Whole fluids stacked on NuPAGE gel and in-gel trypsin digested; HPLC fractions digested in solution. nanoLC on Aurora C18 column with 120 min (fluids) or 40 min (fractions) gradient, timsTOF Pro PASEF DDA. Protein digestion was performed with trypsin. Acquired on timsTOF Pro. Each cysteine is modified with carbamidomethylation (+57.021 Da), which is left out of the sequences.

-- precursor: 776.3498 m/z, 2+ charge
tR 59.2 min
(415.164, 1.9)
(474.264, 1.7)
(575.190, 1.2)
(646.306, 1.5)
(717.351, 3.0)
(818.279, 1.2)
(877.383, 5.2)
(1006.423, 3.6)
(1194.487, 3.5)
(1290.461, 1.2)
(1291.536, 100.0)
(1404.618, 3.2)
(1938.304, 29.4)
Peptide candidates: {"FLPGMECAGDLEGR": "99%"}
Molecular formula: C65H102N18O22S2
Monoisotopic mass: 1550.6857 Da
Intensity explained: 80%
Bonds covered: 8 of 13
Measured neutral mass: 1550.685 Da
Residues the ladder does not order: G4-M5, G9-D10, L11-R14
What each peak is:
* 1291.536 = y12
* 877.383 = y8
* 1006.423 = y9
* 1194.487 = y11
* 1404.618 = y13
* 717.351 = y7
* 415.164 = int PGME
* 474.264 = y4
* 646.306 = y6
* 575.190 = int PGMEC